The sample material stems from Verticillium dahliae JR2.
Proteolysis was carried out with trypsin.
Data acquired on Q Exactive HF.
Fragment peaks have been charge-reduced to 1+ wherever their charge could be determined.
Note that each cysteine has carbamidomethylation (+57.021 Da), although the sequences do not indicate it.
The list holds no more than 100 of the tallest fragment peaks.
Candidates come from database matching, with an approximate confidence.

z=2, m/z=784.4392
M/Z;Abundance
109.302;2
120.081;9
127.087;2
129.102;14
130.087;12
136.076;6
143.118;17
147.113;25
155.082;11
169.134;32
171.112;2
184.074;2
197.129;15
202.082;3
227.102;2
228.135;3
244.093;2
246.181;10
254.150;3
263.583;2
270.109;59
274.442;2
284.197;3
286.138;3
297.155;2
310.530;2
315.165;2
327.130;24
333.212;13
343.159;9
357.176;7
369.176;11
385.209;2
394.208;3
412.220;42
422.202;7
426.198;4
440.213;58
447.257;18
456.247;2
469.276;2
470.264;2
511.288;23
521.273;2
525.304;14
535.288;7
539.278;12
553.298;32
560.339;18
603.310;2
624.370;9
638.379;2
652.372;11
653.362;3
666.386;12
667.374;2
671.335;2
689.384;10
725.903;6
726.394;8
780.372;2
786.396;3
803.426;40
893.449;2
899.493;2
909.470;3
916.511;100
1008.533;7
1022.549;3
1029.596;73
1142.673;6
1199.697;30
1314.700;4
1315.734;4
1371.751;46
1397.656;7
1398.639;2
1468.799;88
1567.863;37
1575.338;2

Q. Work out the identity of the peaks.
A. 127.09 [internal-PG-CO], 129.10 [y1-H2O+], 130.09 [y1-NH3+], 143.12 [internal-GL-CO], 147.11 [y1+], 155.08 [internal-PG], 169.13 [a2+], 171.11 [internal-GL], 184.07 [internal-NS-H2O], 197.13 [b2+], 202.08 [internal-NS], 228.14 [internal-LN], 244.09 [internal-NE], 246.18 [y2+], 254.15 [b3+], 270.11 [internal-PGD], 284.20 [internal-GLI], 286.14 [internal-DGL], 297.16 [internal-LNS-H2O], 315.17 [internal-LNS], 327.13 [internal-PGDG], 333.21 [y3+], 343.16 [internal-GDGL], 357.18 [internal-LNE], 369.18 [b4+], 426.20 [b5+], 440.21 [internal-PGDGL], 447.26 [y4+], 470.26 [internal-ILNE], 511.29 [a6+], 521.27 [b6-H2O+], 539.28 [b6+], 553.30 [internal-PGDGLI], 560.34 [y5+], 624.37 [a7+], 652.37 [b7+], 689.38 [y6+], 725.90 [y14-H2O++], 726.39 [y14-NH3++], 786.40 [y7-NH3+], 803.43 [y7+], 899.49 [y8-NH3+], 916.51 [y8+], 1008.53 [b10+], 1029.60 [y9+], 1142.67 [y10+], 1199.70 [y11+], 1371.75 [y13+], 1468.80 [y14+], 1567.86 [precursor+]

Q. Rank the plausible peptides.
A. VPGDGLILNELNSVK
Estimated probability: 99%

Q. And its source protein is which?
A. peptidylprolyl isomerase (BJF96_g7099, A0AA45AKI7), residues 353 to 367.

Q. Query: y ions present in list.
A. y1, y2, y3, y4, y5, y6, y7, y8, y9, y10, y11, y13 and y14.

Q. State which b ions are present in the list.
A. b2, b3, b4, b5, b6, b7 and b10.

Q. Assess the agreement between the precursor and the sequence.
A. The error is +1.4 ppm, given a calculated m/z of 784.4381.